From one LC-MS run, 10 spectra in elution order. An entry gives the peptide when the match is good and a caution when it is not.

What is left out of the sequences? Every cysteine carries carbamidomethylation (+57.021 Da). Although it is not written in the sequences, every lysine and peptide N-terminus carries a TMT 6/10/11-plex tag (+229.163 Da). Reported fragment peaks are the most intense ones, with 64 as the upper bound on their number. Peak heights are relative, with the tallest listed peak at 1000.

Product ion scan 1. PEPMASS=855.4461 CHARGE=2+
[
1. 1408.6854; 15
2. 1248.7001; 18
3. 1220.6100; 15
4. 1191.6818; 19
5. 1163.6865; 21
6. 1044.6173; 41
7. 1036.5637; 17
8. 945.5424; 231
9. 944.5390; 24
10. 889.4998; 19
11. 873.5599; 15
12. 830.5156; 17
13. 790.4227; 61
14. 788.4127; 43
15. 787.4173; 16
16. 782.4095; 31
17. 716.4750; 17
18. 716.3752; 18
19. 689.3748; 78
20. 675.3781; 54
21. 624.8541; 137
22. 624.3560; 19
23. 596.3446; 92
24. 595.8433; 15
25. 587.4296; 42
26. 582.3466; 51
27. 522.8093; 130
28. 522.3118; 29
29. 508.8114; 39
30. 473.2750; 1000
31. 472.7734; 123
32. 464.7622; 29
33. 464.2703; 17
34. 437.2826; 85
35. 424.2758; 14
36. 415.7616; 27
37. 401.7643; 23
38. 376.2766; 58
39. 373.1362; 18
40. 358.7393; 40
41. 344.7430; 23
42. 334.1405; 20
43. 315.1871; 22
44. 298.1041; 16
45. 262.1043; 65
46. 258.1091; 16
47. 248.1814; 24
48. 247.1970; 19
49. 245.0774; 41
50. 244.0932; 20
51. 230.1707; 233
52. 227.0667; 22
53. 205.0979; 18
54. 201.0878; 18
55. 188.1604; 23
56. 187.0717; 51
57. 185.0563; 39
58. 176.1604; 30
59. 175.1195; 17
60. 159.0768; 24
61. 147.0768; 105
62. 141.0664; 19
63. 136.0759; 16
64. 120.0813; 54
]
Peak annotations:
147.0768 → y1
262.1043 → y2
587.4296 → b1
716.4750 → b2
830.5156 → b3
945.5424 → b4
1044.6173 → b5
522.8093 → b5(2+)
1191.6818 → b6
596.3446 → b6(2+)
1248.7001 → b7
624.8541 → b7(2+)
689.3748 → b8(2+)
782.4095 → b10(2+)
244.0932 → y2-H2O
245.0774 → y2-NH3
716.3752 → b9-NH3(2+)
1163.6865 → a6
258.1091 → int. GEA
334.1405 → int. FGE
373.1362 → int. GEAD
120.0813 → F immonium
230.1707 → whole tag
Peptide call: KQ[+0.9840]NDVFGEADQ (0.99)
Order not shown by the fragments: none

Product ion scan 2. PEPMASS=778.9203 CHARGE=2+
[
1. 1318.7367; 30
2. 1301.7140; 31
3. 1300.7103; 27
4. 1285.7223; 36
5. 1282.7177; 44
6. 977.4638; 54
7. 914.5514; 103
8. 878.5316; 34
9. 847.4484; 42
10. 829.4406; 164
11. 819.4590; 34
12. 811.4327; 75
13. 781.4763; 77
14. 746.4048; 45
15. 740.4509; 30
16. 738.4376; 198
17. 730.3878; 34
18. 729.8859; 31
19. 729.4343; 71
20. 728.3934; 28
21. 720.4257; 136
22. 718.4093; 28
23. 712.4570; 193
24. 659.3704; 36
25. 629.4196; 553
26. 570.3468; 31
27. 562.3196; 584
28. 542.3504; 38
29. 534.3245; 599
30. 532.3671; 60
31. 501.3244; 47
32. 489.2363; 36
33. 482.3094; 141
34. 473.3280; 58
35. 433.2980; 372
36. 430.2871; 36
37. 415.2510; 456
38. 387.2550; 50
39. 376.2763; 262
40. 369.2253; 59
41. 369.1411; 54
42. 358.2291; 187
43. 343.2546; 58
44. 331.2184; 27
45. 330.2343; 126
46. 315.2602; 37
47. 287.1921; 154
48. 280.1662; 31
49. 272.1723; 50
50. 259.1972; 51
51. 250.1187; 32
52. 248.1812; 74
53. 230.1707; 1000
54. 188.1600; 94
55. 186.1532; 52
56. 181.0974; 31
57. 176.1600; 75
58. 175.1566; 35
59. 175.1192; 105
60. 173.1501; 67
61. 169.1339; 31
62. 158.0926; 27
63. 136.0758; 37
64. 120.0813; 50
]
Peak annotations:
376.2763 → y1
433.2980 → y2
532.3671 → y3
629.4196 → y4
287.1921 → b1
358.2291 → b2
415.2510 → b3
562.3196 → b4
659.3704 → b5
746.4048 → b6
712.4570 → y5-H3PO4
728.3934 → b6-H2O
829.4406 → b7-H3PO4
259.1972 → a1
330.2343 → a2
387.2550 → a3
534.3245 → a4
718.4093 → a6
729.4343 → p-H3PO4(2+)
120.0813 → F immonium
230.1707 → whole tag
Peptide call: GAGFPST[+79.9663]PVGK via the M+1 peak (0.99)
Order not shown by the fragments: none

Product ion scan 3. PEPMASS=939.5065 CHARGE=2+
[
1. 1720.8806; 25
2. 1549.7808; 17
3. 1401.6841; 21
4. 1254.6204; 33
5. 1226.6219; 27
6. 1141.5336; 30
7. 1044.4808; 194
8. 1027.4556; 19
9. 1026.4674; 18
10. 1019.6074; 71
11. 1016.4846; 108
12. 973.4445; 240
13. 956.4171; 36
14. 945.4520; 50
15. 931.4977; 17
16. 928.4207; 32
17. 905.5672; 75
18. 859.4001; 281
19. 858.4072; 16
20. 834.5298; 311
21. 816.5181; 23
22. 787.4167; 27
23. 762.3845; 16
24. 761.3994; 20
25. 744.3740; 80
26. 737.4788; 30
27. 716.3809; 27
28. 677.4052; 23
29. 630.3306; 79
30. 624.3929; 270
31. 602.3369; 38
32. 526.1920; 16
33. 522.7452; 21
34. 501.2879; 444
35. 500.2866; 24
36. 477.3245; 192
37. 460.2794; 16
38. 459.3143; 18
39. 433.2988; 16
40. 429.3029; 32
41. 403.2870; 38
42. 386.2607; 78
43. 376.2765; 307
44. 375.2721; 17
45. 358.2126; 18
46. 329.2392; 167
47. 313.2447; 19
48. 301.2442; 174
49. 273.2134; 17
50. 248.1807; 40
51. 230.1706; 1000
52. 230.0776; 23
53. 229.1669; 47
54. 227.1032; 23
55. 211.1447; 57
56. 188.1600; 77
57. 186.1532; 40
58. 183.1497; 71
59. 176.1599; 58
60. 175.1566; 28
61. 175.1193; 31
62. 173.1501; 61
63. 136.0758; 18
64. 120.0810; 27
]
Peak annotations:
376.2765 → y1
477.3245 → y2
624.3929 → y3
737.4788 → y4
834.5298 → y5
905.5672 → y6
1019.6074 → y7
1549.7808 → y12
329.2392 → b1
386.2607 → b2
501.2879 → b3
630.3306 → b4
744.3740 → b5
859.4001 → b6
973.4445 → b7
1044.4808 → b8
1141.5336 → b9
1254.6204 → b10
1401.6841 → b11
459.3143 → y2-H2O
816.5181 → y5-H2O
956.4171 → b7-NH3
1026.4674 → b8-H2O
1027.4556 → b8-NH3
301.2442 → a1
602.3369 → a4
716.3809 → a5
945.4520 → a7
1016.4846 → a8
1226.6219 → a10
183.1497 → int. PI-CO
211.1447 → int. PI
230.0776 → int. ND
358.2126 → int. PIF
120.0810 → F immonium
230.1706 → whole tag
Peptide call: VGDENDNAPIFTK (0.99)
Order not shown by the fragments: none

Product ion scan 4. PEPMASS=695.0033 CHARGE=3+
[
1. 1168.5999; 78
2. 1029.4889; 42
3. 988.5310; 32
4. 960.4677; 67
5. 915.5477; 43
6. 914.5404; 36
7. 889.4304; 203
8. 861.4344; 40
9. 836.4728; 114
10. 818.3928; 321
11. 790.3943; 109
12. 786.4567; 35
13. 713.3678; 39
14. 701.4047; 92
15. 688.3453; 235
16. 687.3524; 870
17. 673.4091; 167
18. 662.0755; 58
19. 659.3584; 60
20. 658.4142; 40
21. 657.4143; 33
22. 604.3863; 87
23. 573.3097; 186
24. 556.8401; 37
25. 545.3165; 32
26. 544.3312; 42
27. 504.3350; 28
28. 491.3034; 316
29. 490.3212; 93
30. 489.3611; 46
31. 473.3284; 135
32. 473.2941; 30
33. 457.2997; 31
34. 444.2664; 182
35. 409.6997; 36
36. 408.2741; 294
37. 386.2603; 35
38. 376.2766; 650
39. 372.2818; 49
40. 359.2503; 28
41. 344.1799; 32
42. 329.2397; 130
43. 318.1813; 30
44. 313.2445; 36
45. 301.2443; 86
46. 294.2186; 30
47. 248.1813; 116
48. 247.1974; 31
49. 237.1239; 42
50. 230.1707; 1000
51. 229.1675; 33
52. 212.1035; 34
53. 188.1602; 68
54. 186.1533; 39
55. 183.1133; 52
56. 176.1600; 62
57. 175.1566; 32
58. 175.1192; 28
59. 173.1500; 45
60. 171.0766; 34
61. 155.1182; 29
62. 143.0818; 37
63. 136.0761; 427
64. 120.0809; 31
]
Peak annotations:
376.2766 → y1
491.3034 → y2
604.3863 → y3
329.2397 → b1
444.2664 → b2
573.3097 → b3
687.3524 → b4
818.3928 → b5
889.4304 → b6
960.4677 → b7
359.2503 → y1-NH3
473.2941 → y2-H2O
673.4091 → y4-H2O
836.4728 → y5-H2O
1029.4889 → b8-H2O
301.2443 → a1
545.3165 → a3
659.3584 → a4
790.3943 → a5
861.4344 → a6
143.0818 → int. AA
136.0761 → Y immonium
230.1707 → whole tag
Peptide call: VDENMAAST[+79.9663]YSLN[+0.9840]K via the M+1 peak (0.90)
Order not shown by the fragments: S8-S11

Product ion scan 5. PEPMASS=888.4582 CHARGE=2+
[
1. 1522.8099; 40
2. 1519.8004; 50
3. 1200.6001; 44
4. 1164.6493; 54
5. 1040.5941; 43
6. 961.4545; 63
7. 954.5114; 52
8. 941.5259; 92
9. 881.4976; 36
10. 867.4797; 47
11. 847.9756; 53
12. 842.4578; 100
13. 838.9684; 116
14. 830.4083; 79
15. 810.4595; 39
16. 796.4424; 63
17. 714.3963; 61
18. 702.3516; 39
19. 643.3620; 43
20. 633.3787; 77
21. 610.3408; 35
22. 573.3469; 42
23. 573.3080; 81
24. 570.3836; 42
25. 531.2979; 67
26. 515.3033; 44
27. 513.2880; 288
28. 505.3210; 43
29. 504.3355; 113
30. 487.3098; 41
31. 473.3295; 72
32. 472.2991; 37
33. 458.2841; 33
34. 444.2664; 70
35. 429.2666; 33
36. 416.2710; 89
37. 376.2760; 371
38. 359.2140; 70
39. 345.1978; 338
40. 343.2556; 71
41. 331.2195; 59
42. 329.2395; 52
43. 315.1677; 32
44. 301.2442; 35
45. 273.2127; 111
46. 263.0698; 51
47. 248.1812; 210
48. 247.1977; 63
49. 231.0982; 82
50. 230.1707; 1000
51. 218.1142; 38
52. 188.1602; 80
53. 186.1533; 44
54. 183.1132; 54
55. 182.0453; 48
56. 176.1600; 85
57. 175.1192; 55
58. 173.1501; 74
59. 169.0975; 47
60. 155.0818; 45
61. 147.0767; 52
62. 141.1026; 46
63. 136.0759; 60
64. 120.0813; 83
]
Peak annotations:
376.2760 → y1
504.3355 → y2
633.3787 → y3
796.4424 → y4
867.4797 → y5
954.5114 → y6
1164.6493 → y8
345.1978 → b1
444.2664 → b2
487.3098 → y2-NH3
513.2880 → b3-H3PO4
610.3408 → b4-H3PO4
810.4595 → b6-H3PO4
881.4976 → b7-H3PO4
961.4545 → b7-H2O
416.2710 → a2
838.9684 → p-H3PO4(2+)
136.0759 → Y immonium
230.1707 → whole tag
Peptide call: DVS[+79.9663]PLSAYEQK via the M+1 peak (0.99)
Order not shown by the fragments: P4-L5

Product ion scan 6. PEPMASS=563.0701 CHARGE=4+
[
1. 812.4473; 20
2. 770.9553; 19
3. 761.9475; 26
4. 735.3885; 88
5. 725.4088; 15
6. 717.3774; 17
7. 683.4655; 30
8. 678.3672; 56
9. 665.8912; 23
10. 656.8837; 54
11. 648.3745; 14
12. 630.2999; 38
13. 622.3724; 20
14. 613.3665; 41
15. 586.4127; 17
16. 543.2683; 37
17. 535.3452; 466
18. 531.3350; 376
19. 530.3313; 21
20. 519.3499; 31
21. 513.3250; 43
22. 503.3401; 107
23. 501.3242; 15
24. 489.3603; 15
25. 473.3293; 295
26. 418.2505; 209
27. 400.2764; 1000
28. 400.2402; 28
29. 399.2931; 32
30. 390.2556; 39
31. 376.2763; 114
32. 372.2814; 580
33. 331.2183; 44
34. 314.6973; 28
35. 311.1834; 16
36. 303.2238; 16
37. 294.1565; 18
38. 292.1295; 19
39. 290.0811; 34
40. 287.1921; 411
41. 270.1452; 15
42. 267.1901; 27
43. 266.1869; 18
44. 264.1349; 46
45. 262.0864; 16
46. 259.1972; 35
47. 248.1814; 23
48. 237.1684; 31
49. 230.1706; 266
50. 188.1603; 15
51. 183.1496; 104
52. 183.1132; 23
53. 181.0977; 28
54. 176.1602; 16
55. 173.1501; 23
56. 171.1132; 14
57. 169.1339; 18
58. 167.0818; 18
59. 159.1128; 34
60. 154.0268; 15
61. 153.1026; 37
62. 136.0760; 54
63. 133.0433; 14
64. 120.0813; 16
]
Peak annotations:
376.2763 → y1
473.3293 → y2
237.1684 → y2(2+)
586.4127 → y3
683.4655 → y4
331.2183 → b1
418.2505 → b2
531.3350 → b3
613.3665 → y9-H3PO4(2+)
656.8837 → y10-H3PO4(2+)
761.9475 → y12-H3PO4(2+)
400.2402 → b2-H2O
513.3250 → b3-H2O
303.2238 → a1
390.2556 → a2
503.3401 → a3
311.1834 → int. PGR
136.0760 → Y immonium
230.1706 → whole tag
Peptide call: TSLPPISPGRYS[+79.9663]PIPK via the M+1 peak (0.55); or TSLPPIS[+79.9663]PGRYSPIPK via the M+1 peak (0.45)

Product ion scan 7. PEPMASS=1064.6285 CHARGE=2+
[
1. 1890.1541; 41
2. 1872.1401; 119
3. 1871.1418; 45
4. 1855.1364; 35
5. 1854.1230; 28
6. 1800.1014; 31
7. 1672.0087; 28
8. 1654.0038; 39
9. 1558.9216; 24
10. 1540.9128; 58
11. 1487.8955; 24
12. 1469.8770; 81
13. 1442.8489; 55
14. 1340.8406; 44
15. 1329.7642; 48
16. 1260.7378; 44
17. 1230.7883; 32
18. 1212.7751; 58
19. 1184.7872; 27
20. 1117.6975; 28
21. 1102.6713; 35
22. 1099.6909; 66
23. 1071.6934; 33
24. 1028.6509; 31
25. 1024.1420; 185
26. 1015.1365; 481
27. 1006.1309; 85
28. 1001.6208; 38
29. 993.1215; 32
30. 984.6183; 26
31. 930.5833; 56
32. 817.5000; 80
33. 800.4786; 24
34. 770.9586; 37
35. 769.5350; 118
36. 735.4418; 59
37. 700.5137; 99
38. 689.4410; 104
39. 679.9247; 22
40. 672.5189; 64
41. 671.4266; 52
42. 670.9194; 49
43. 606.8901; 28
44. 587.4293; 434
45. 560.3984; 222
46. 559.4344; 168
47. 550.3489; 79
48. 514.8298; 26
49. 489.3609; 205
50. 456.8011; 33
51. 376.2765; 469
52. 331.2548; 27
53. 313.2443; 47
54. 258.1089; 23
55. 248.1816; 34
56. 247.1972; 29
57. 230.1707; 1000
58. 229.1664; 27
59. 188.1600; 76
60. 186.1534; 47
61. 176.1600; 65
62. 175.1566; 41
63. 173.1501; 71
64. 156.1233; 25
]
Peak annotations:
376.2765 → y1
489.3609 → y2
560.3984 → y3
689.4410 → y4
817.5000 → y5
930.5833 → y6
1001.6208 → y7
1102.6713 → y8
1260.7378 → y10
587.4293 → b1
700.5137 → b2
671.4266 → y4-H2O
800.4786 → y5-NH3
1329.7642 → y11-H3PO4
1442.8489 → y12-H3PO4
769.5350 → b3-H3PO4
1028.6509 → b6-H3PO4
514.8298 → b6-H3PO4(2+)
1099.6909 → b7-H3PO4
550.3489 → b7-H3PO4(2+)
1212.7751 → b8-H3PO4
606.8901 → b8-H3PO4(2+)
1340.8406 → b9-H3PO4
670.9194 → b9-H3PO4(2+)
1469.8770 → b10-H3PO4
735.4418 → b10-H3PO4(2+)
1540.9128 → b11-H3PO4
770.9586 → b11-H3PO4(2+)
1654.0038 → b12-H3PO4
559.4344 → a1
672.5189 → a2
1015.1365 → p-H3PO4(2+)
258.1089 → int. QE
230.1707 → whole tag
Peptide call: KIS[+79.9663]GTTALQEALK via the M+1 peak (0.98)
Order not shown by the fragments: G4-T5

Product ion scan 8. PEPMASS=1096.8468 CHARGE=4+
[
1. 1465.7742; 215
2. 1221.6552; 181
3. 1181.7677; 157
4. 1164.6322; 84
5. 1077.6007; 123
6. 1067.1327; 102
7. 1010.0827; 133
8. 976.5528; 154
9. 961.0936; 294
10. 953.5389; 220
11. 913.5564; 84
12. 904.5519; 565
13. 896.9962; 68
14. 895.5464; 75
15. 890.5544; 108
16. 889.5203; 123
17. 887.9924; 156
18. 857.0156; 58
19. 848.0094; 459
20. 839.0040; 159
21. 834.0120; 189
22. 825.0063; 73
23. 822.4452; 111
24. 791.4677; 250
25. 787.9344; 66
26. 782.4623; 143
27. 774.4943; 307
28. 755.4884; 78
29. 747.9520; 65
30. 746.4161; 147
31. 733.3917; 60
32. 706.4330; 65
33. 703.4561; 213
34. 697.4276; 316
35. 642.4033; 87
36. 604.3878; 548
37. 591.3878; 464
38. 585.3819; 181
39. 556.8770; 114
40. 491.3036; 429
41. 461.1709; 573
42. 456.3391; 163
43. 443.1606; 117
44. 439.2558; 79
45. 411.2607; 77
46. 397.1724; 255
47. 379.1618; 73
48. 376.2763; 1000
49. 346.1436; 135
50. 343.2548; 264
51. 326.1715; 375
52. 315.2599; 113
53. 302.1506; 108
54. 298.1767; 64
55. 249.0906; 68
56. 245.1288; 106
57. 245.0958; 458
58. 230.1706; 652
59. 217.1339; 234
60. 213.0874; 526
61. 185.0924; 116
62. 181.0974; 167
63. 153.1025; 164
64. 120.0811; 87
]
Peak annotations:
376.2763 → y1
491.3036 → y2
604.3878 → y3
703.4561 → y4
774.4943 → y5
889.5203 → y6
976.5528 → y7
1077.6007 → y8
1164.6322 → y9
1221.6552 → y10
1465.7742 → y12
733.3917 → y12(2+)
343.2548 → b1
456.3391 → b2
585.3819 → b3
642.4033 → b4
755.4884 → b5
556.8770 → b6(2+)
746.4161 → b9(2+)
896.9962 → b12(2+)
953.5389 → b13(2+)
1010.0827 → b14(2+)
1181.7677 → b7-H3PO4
591.3878 → b7-H3PO4(2+)
697.4276 → b9-H3PO4(2+)
747.9520 → b10-H3PO4(2+)
787.9344 → b10-H2O(2+)
791.4677 → b11-H3PO4(2+)
848.0094 → b12-H3PO4(2+)
887.9924 → b12-H2O(2+)
904.5519 → b13-H3PO4(2+)
961.0936 → b14-H3PO4(2+)
1067.1327 → b16-H3PO4(2+)
315.2599 → a1
185.0924 → int. PD-CO
213.0874 → int. PD
217.1339 → int. PF-CO
245.0958 → int. PM[+15.9949]
245.1288 → int. PF
249.0906 → int. M[+15.9949]T
302.1506 → int. PFG
326.1715 → int. LPD
346.1436 → int. PM[+15.9949]T
439.2558 → int. LLPD
461.1709 → int. PM[+15.9949]TD
120.0811 → F immonium
230.1706 → whole tag
Peptide call: LIEGLKS[+79.9663]PDTSLLLPDLLPM[+15.9949]TDPFGSTSDAVIDK via the M+2 peak (0.99)
Order not shown by the fragments: S7-D9, T10-L12, P15-D22, P23-F24

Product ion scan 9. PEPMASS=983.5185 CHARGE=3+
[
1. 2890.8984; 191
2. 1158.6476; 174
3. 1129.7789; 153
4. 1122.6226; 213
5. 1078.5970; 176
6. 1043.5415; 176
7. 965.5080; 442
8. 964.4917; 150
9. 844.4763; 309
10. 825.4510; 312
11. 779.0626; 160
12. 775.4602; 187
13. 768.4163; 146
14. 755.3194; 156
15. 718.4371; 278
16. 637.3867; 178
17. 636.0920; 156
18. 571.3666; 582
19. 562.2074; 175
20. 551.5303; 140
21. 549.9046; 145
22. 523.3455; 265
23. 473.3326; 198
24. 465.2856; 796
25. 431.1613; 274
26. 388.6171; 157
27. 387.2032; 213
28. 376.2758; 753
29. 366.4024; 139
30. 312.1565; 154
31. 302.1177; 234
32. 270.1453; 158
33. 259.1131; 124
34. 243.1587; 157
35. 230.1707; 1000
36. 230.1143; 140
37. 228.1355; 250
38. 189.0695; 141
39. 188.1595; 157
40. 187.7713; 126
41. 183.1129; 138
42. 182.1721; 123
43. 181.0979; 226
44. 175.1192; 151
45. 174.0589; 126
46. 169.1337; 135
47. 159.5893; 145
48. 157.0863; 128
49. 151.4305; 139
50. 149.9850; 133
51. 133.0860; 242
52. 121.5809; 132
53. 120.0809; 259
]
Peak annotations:
376.2758 → y1
523.3455 → y2
637.3867 → y3
825.4510 → y5
1122.6226 → y8
571.3666 → b3
718.4371 → b4
775.4602 → b5
844.4763 → b6-H3PO4
1158.6476 → b9-H3PO4
120.0809 → F immonium
230.1707 → whole tag
Peptide call: LLDFGS[+79.9663]LSNLQVTQPTVGMNFK via the M+1 peak (0.60); or LLDFGSLS[+79.9663]NLQVTQPTVGMNFK via the M+1 peak (0.30)

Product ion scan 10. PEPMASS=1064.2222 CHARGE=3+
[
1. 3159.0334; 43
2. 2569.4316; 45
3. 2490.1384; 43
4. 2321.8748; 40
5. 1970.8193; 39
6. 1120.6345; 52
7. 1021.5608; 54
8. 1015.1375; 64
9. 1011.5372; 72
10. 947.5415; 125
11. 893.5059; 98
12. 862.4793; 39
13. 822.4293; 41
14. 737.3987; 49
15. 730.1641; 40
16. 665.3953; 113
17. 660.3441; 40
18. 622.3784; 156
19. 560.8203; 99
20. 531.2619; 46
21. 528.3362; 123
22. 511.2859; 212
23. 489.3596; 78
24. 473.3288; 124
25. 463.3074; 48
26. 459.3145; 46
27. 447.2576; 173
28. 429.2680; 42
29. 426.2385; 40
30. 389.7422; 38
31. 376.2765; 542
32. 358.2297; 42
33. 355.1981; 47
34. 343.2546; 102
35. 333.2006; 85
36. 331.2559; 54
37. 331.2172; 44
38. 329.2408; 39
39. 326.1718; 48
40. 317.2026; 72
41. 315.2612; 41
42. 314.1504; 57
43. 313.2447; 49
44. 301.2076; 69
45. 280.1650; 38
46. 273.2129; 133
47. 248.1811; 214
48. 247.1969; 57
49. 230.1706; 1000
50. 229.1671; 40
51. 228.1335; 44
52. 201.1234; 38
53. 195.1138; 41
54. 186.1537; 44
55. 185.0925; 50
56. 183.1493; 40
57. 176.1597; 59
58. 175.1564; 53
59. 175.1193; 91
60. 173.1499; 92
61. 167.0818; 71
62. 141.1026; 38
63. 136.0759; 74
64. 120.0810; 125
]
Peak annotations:
376.2765 → y1
1011.5372 → y6
301.2076 → b1
429.2680 → b2
528.3362 → b3
665.3953 → b4
333.2006 → b4(2+)
389.7422 → b5(2+)
893.5059 → b6
447.2576 → b6(2+)
1021.5608 → b7
511.2859 → b7(2+)
1120.6345 → b8
560.8203 → b8(2+)
459.3145 → y2-CH4SO
622.3784 → y3-CH4SO
947.5415 → y6-CH4SO
273.2129 → a1
326.1718 → int. PLD
120.0810 → F immonium
136.0759 → Y immonium
230.1706 → whole tag
Peptide call: AQVHLDQVITS[+79.9663]PFNTAFPLDYM[+15.9949]K via the M+1 peak (0.50); or AQVHLDQVITSPFNT[+79.9663]AFPLDYM[+15.9949]K via the M+1 peak (0.15); or AQVHLDQVIT[+79.9663]SPFNTAFPLDYM[+15.9949]K via the M+1 peak (0.15)

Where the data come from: The sample was sourced from Mus musculus. Recorded for this sample: material: cultured cortical neurons; time: 14-15 days in vitro; medium: Basal Medium Eagle with B-27, FBS, glucose, L-glutamine; extract: phosphopeptide enrichment; mixed conditions: control vector (channels 126-128C) and Slk knockdown shRNA (channels 129N-131). Cleavage enzyme: trypsin. Instrument used: Q Exactive. Fragmentation used: HCD.